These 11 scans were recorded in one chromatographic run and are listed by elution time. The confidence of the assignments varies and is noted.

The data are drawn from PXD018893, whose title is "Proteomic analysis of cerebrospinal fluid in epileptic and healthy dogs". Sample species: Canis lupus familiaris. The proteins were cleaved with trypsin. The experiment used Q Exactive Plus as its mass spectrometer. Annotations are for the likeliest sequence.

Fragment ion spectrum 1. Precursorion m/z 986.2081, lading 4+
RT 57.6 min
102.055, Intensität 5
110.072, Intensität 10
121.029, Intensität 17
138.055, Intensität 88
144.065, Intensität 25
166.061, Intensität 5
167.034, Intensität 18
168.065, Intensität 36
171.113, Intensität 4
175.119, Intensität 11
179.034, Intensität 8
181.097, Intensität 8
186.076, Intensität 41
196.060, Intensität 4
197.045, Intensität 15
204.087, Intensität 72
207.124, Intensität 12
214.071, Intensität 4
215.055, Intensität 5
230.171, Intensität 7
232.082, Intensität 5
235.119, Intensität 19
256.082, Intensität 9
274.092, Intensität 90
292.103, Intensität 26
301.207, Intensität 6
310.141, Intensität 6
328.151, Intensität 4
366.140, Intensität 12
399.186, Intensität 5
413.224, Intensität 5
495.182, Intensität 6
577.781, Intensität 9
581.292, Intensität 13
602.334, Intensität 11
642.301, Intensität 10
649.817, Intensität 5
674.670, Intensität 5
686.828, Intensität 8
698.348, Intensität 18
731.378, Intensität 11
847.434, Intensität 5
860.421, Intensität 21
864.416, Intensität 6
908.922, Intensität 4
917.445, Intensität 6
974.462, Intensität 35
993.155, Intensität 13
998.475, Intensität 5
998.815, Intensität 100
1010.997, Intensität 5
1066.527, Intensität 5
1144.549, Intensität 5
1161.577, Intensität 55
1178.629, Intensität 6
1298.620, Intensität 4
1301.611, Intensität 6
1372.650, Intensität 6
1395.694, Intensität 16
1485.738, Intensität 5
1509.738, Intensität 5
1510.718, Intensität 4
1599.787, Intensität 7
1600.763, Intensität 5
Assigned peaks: 175.119: y1 +R, 413.224: y3 +TH, 864.416: y7, 1161.577: y10 +PSL, 581.292: y10(2+), 1298.620: y11 +H, 649.817: y11(2+), 1395.694: y12 +P, 698.348: y12(2+), 1509.738: y13 +N, 847.434: y15(2+) +AL, 1010.997: y18(2+) +PTE, 301.207: b1 +(tmt)-A, 602.334: b4 +ATE, 731.378: b5 +E, 860.421: b6 +E, 974.462: b7 +N, 1301.611: b10 +PTE, 1372.650: b11 +A, 1485.738: b12 +L, 1599.787: b13 +N, 917.445: b15(2+) +PH, 1144.549: y10-NH3, 908.922: b15-NH3(2+), 138.055: oxonium HexNAc fragment, 144.065: oxonium HexNAc fragment, 168.065: oxonium HexNAc-2H2O, 186.076: oxonium HexNAc-H2O, 204.087: oxonium HexNAc, 274.092: oxonium NeuAc-H2O, 292.103: oxonium NeuAc, 366.140: oxonium HexHexNAc, 998.815: Y0(3+), 1066.527: Y1(3+), 171.113: internal LG, 207.124: internal PH-CO, 235.119: internal PH, 310.141: internal PTE-H2O, 328.151: internal PTE, 399.186: internal PTEA, 102.055: imm E, 110.072: imm H, 230.171: intact tag
Candidate peptides:
  (tmt)-AATEEENPTEALNPHPSLGHQETHR, carrying O-linked sugar of composition HexNAc1Hex1NeuAc2 (+947.323 Da) at an undetermined site 90%

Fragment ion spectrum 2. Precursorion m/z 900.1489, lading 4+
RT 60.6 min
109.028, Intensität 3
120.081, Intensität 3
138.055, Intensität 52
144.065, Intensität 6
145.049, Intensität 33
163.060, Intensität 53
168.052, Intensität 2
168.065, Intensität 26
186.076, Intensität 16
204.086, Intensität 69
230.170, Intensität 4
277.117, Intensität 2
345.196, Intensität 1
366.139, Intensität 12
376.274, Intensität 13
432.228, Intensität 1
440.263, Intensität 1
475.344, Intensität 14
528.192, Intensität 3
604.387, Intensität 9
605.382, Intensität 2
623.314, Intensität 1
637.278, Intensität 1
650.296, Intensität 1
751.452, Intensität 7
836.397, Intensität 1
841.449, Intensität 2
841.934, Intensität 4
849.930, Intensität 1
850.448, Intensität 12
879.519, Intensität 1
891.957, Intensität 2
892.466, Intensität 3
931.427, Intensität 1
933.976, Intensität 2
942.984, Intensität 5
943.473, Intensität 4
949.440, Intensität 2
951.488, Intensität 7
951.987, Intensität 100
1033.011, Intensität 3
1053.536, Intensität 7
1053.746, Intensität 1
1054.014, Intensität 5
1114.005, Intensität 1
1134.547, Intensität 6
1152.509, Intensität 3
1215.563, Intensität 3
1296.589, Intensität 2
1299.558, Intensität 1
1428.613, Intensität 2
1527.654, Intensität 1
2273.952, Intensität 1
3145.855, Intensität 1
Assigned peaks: 376.274: y1 +K(tmt), 475.344: y2 +V, 604.387: y3 +E, 751.452: y4 +F, 879.519: y5 +Q, 440.263: y5(2+), 345.196: b1 +(tmt)-D, 432.228: b2 +S, 949.440: b7, 931.427: b7-H2O, 138.055: oxonium HexNAc fragment, 144.065: oxonium HexNAc fragment, 168.065: oxonium HexNAc-2H2O, 186.076: oxonium HexNAc-H2O, 204.086: oxonium HexNAc, 366.139: oxonium HexHexNAc, 528.192: oxonium Hex2HexNAc, 850.448: Y0(2+), 951.987: Y1(2+), 1053.536: Y2(2+), 1134.547: Y3(2+), 1215.563: Y4(2+), 1296.589: Y5(2+), 277.117: internal FE, 120.081: imm F, 230.170: intact tag
Candidate peptides:
  (tmt)-DSNSSTQFEVK(tmt) plus an N-glycan near 1898 Da; its composition is open 90%

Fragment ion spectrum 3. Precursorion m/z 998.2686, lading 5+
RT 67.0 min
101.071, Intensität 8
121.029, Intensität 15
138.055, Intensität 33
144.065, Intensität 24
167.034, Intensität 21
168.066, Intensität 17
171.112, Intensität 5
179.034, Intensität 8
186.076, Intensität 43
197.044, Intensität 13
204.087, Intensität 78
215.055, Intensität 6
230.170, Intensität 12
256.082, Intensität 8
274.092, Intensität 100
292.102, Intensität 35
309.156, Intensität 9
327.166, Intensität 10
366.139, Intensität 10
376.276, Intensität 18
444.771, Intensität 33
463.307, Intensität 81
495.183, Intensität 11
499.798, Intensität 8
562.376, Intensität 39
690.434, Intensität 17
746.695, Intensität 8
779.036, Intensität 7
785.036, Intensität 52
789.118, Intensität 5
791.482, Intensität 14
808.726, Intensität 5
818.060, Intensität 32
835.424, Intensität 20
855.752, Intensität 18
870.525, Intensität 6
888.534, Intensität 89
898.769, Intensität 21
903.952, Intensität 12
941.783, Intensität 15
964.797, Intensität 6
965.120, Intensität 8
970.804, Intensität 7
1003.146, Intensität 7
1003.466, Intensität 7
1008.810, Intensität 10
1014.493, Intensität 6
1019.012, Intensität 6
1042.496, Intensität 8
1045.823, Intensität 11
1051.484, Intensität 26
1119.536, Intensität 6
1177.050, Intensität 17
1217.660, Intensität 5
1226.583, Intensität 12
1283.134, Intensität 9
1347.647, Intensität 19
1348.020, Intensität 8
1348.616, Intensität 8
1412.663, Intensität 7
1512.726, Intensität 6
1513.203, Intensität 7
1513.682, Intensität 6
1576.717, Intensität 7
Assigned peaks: no ion series assigned
Candidate peptides: no confident match

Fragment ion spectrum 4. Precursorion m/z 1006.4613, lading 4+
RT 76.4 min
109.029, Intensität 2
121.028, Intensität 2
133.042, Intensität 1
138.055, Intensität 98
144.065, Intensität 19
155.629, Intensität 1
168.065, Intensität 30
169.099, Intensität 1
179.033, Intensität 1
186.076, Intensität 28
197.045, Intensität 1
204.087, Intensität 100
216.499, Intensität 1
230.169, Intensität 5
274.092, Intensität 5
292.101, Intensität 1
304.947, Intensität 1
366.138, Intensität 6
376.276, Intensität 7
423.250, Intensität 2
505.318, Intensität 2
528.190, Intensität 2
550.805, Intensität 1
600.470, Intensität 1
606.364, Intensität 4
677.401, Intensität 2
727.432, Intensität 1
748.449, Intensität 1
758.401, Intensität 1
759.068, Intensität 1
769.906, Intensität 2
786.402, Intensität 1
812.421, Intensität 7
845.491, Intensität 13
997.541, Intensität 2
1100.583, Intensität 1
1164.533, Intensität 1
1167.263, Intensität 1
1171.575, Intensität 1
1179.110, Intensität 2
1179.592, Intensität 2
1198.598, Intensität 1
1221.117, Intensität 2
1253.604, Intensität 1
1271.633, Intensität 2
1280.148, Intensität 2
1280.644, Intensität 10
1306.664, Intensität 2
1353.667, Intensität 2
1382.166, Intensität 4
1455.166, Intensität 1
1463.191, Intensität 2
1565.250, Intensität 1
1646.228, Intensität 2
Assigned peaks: 376.276: y1 +K(tmt), 505.318: y2 +E, 606.364: y3 +T, 677.401: y4 +A, 845.491: y6 +PA, 423.250: y6(2+), 138.055: oxonium HexNAc fragment, 144.065: oxonium HexNAc fragment, 168.065: oxonium HexNAc-2H2O, 186.076: oxonium HexNAc-H2O, 204.087: oxonium HexNAc, 366.138: oxonium HexHexNAc, 528.190: oxonium Hex2HexNAc, 786.402: Y0(3+), 1179.110: Y0(2+), 1280.644: Y1(2+), 133.042: imm C(cam), 230.169: intact tag
Candidate peptides:
  (tmt)-NYTLAGSDSC(cam)TLPAATEK(tmt) with an N-glycan of about 1664 Da, composition not settled, taking the precursor as the M+2 isotope peak 90%

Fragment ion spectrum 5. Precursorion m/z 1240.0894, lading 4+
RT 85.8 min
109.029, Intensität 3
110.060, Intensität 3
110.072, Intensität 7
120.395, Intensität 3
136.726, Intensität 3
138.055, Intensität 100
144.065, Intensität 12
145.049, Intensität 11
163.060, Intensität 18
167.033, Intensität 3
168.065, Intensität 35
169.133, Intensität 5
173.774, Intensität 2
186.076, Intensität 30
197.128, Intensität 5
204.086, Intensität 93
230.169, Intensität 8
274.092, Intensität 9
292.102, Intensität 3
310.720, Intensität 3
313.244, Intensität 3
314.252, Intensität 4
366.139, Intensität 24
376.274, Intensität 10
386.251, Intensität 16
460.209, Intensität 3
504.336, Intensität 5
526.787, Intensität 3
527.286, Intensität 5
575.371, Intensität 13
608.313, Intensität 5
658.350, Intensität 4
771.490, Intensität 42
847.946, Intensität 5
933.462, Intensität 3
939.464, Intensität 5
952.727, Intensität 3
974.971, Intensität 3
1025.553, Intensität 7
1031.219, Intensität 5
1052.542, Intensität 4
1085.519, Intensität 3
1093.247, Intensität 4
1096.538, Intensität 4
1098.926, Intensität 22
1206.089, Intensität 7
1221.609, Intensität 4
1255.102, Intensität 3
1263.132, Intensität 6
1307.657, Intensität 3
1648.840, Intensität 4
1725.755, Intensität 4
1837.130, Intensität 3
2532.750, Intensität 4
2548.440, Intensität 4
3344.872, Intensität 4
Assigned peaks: 376.274: y1 +K(tmt), 504.336: y2 +Q, 575.371: y3 +A, 771.490: y5 +PV, 386.251: y5(2+), 939.464: b7, 1052.542: b8 +I, 526.787: b8(2+), 608.313: b9(2+) +Y, 974.971: b16-NH3(2+), 138.055: oxonium HexNAc fragment, 144.065: oxonium HexNAc fragment, 168.065: oxonium HexNAc-2H2O, 186.076: oxonium HexNAc-H2O, 204.086: oxonium HexNAc, 366.139: oxonium HexHexNAc, 1031.219: Y0(3+), 1098.926: Y1(3+), 169.133: internal PV-CO, 197.128: internal PV, 110.072: imm H, 230.169: intact tag
Candidate peptides:
  (tmt)-GSALHEDIYVLHENGTLEIPVAQK(tmt) with an N-glycan of about 1865 Da, composition not settled, taking the precursor as the M+1 isotope peak 90%

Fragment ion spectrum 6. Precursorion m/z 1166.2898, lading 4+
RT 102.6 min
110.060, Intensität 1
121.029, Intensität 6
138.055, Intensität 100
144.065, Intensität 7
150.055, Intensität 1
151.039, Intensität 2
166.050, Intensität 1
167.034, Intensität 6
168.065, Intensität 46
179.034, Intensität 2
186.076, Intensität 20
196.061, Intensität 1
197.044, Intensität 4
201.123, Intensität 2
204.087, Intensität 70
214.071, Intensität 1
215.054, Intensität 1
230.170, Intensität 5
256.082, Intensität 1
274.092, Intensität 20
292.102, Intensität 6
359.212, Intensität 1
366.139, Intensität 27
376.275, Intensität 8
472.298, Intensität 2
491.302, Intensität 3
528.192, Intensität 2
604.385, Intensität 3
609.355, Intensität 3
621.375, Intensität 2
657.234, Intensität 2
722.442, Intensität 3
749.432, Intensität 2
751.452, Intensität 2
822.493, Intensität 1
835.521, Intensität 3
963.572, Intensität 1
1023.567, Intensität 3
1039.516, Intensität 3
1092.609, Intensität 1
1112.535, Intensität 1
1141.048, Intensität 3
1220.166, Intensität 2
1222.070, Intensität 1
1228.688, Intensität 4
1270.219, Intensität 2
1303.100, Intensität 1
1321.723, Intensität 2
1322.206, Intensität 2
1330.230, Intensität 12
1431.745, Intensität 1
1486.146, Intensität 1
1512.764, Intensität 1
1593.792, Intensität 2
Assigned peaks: 376.275: y1 +K(tmt), 491.302: y2 +D, 604.385: y3 +L, 751.452: y4 +F, 822.493: y5 +A, 1023.567: y7 +SN, 359.212: b1 +(tmt)-E, 472.298: b2 +L, 609.355: b3 +H, 722.442: b4 +L, 835.521: b5 +L, 963.572: b6 +Q, 1092.609: b7 +E, 138.055: oxonium HexNAc fragment, 144.065: oxonium HexNAc fragment, 168.065: oxonium HexNAc-2H2O, 186.076: oxonium HexNAc-H2O, 204.087: oxonium HexNAc, 274.092: oxonium NeuAc-H2O, 292.102: oxonium NeuAc, 366.139: oxonium HexHexNAc, 528.192: oxonium Hex2HexNAc, 657.234: oxonium HexHexNAcNeuAc, 1228.688: Y0(2+), 1330.230: Y1(2+), 1431.745: Y2(2+), 1593.792: Y4(2+), 230.170: intact tag
Candidate peptides:
  (tmt)-ELHLLQEQN(HexNAc4Hex5NeuAc2)VSNAFLDK(tmt) via the M+1 peak 90%
Calculated mass: 4660.1201 Da
Intensity explained: 87%

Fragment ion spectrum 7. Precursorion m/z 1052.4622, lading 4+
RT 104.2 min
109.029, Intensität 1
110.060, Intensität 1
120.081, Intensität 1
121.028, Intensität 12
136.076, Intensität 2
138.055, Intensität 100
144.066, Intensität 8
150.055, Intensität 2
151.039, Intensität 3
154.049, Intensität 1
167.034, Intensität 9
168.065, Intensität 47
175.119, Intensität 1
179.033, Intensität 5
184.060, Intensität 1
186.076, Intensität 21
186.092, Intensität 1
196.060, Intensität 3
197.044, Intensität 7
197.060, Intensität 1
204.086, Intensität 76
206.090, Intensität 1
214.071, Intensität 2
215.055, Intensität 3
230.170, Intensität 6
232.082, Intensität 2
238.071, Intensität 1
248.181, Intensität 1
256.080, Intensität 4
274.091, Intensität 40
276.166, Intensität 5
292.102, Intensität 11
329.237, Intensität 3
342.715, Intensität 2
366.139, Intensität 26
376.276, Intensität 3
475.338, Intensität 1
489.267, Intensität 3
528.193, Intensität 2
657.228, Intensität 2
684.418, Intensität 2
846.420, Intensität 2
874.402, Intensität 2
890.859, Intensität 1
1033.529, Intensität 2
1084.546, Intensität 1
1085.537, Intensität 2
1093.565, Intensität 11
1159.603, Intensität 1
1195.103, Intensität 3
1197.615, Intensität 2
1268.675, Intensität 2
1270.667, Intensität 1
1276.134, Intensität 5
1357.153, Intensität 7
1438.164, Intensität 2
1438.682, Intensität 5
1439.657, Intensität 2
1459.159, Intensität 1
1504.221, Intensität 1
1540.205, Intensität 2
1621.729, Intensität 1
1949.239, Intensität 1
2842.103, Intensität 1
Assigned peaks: 175.119: y1 +R, 276.166: y2 +T, 329.237: b1 +(tmt)-V, 489.267: b2 +C(cam), 874.402: b5 +PQC(cam), 1084.546: b7 +PL, 1197.615: b8 +L, 1268.675: b9 +A, 138.055: oxonium HexNAc fragment, 144.066: oxonium HexNAc fragment, 168.065: oxonium HexNAc-2H2O, 186.076: oxonium HexNAc-H2O, 204.086: oxonium HexNAc, 366.139: oxonium HexHexNAc, 528.193: oxonium Hex2HexNAc, 1093.565: Y1(2+), 1195.103: Y2(2+), 1276.134: Y3(2+), 1357.153: Y4(2+), 1438.164: Y5(2+), 230.170: intact tag
Candidate peptides:
  (tmt)-VC(cam)PQC(cam)PLLAPLNDTR with an N-glycan of about 2223 Da, composition not settled, taking the precursor as the M+1 isotope peak 90%

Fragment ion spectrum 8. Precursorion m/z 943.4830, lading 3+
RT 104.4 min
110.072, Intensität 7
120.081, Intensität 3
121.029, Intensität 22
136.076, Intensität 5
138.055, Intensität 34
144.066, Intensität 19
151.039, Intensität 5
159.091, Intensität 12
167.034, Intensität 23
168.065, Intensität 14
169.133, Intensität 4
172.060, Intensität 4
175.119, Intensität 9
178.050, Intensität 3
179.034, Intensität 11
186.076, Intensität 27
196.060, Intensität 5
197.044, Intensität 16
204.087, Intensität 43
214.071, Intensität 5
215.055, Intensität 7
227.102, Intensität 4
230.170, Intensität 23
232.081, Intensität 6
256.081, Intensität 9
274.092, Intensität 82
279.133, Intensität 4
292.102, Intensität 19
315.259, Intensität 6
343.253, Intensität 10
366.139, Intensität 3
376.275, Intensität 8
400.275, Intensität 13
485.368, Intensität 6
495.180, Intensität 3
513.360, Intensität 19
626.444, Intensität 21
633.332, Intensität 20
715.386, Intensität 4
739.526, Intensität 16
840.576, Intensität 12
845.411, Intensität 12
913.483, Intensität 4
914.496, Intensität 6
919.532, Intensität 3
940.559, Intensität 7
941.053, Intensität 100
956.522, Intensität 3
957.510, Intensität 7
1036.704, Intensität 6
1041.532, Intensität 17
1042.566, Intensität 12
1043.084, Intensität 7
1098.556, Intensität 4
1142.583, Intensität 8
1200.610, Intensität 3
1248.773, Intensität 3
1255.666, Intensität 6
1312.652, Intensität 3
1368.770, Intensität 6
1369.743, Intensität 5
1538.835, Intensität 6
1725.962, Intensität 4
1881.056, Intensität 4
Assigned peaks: 175.119: y1 +R, 633.332: y6, 845.411: y8 +PD, 1041.532: y10 +PV, 1142.583: y11 +T, 1255.666: y12 +I, 343.253: b1 +(tmt)-L, 400.275: b2 +G, 513.360: b3 +I, 626.444: b4 +L, 739.526: b5 +I, 840.576: b6 +T, 1036.704: b8 +PV, 1248.773: b10 +PD, 315.259: a1, 485.368: a3, 138.055: oxonium HexNAc fragment, 144.066: oxonium HexNAc fragment, 168.065: oxonium HexNAc-2H2O, 186.076: oxonium HexNAc-H2O, 204.087: oxonium HexNAc, 274.092: oxonium NeuAc-H2O, 292.102: oxonium NeuAc, 366.139: oxonium HexHexNAc, 941.053: Y0(2+), 230.170: intact tag
Candidate peptides:
  (tmt)-LGILITPVPDSQAATR with O-linked sugar of composition HexNAc1Hex1NeuAc2 (+947.323 Da); the site is not settled 90%

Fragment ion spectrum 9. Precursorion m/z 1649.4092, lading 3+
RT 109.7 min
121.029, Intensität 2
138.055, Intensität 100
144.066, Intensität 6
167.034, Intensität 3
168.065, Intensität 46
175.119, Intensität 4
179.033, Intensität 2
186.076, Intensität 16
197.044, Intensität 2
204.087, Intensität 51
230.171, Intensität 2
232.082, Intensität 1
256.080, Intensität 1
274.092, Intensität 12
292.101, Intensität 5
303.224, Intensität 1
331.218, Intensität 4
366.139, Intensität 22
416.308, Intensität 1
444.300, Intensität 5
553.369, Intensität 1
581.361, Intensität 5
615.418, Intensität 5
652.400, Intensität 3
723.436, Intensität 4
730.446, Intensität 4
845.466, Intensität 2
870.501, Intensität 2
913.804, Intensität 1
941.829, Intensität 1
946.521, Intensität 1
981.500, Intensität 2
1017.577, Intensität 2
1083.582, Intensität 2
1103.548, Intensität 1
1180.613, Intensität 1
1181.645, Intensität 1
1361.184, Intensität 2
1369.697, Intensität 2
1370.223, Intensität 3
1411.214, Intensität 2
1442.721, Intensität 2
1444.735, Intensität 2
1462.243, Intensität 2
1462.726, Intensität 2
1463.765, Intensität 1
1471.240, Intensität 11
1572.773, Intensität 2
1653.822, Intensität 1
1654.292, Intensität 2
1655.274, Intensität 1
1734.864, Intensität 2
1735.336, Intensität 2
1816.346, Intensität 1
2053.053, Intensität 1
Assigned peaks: 175.119: y1 +R, 615.418: y5, 730.446: y6 +D, 845.466: y7 +D, 946.521: y8 +T, 1083.582: y9 +H, 331.218: b1 +(tmt)-T, 444.300: b2 +I, 581.361: b3 +H, 652.400: b4 +A, 723.436: b5 +A, 870.501: b6 +F, 1017.577: b7 +F, 1442.721: b10 +YFD, 303.224: a1, 416.308: a2, 553.369: a3, 138.055: oxonium HexNAc fragment, 144.066: oxonium HexNAc fragment, 168.065: oxonium HexNAc-2H2O, 186.076: oxonium HexNAc-H2O, 204.087: oxonium HexNAc, 274.092: oxonium NeuAc-H2O, 292.101: oxonium NeuAc, 366.139: oxonium HexHexNAc, 1369.697: Y0(2+), 1471.240: Y1(2+), 1572.773: Y2(2+), 1653.822: Y3(2+), 1734.864: Y4(2+), 230.171: intact tag
Candidate peptides:
  (tmt)-TIHAAFFYFDVNHTDDTILLR carrying about 2206 Da of N-glycan of unsettled composition, taking the precursor as the M+2 isotope peak 90%

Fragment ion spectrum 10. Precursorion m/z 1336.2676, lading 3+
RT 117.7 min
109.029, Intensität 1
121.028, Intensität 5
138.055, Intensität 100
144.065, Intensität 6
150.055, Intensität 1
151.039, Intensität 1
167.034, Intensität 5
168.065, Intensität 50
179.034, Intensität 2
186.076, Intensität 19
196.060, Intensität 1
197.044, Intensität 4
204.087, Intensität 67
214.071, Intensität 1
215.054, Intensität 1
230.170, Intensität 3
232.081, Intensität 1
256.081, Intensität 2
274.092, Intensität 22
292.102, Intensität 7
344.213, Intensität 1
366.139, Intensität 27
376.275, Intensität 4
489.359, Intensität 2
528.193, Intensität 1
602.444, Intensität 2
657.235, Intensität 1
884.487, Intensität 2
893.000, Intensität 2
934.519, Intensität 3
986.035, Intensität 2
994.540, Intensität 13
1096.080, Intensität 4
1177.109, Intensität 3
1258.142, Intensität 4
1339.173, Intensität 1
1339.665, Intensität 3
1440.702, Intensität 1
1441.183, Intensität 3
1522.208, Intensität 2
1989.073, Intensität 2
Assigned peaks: 376.275: y1 +K(tmt), 489.359: y2 +L, 602.444: y3 +L, 344.213: b1 +(tmt)-N, 138.055: oxonium HexNAc fragment, 144.065: oxonium HexNAc fragment, 168.065: oxonium HexNAc-2H2O, 186.076: oxonium HexNAc-H2O, 204.087: oxonium HexNAc, 274.092: oxonium NeuAc-H2O, 292.102: oxonium NeuAc, 366.139: oxonium HexHexNAc, 528.193: oxonium Hex2HexNAc, 657.235: oxonium HexHexNAcNeuAc, 893.000: Y0(2+), 994.540: Y1(2+), 1096.080: Y2(2+), 1177.109: Y3(2+), 1258.142: Y4(2+), 1339.173: Y5(2+), 230.170: intact tag, 1339.665: Y5(2+) 13C
Candidate peptides:
  (tmt)-NSNFNFTELLK(tmt), glycosylated (about 2222 Da of glycan, composition uncertain) 90%

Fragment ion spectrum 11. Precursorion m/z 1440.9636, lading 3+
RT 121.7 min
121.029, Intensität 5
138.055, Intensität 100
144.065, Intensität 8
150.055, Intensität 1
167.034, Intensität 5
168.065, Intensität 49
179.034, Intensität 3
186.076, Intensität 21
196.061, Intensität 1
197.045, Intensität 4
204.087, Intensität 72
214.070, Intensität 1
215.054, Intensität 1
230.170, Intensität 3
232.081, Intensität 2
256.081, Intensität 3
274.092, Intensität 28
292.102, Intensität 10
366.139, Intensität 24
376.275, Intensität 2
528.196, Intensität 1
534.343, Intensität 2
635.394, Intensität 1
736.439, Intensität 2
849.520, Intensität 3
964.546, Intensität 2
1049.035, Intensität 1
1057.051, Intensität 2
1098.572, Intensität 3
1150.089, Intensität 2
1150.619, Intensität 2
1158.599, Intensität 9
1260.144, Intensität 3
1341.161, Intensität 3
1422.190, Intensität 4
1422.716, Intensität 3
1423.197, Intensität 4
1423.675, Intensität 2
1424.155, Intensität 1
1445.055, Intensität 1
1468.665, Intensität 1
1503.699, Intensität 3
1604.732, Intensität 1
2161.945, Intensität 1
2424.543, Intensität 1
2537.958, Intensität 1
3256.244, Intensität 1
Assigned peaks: 376.275: y1 +K(tmt), 534.343: y3 +GT, 635.394: y4 +T, 736.439: y5 +T, 849.520: y6 +L, 964.546: y7 +D, 1150.619: y8 +W, 138.055: oxonium HexNAc fragment, 144.065: oxonium HexNAc fragment, 168.065: oxonium HexNAc-2H2O, 186.076: oxonium HexNAc-H2O, 204.087: oxonium HexNAc, 274.092: oxonium NeuAc-H2O, 292.102: oxonium NeuAc, 366.139: oxonium HexHexNAc, 528.196: oxonium Hex2HexNAc, 1057.051: Y0(2+), 1158.599: Y1(2+), 1260.144: Y2(2+), 1341.161: Y3(2+), 1422.190: Y4(2+), 230.170: intact tag
Candidate peptides:
  (tmt)-GNQTWFWDLTTGTK(tmt), glycosylated (about 2206 Da of glycan, composition uncertain), taking the precursor as the M+2 isotope peak 90%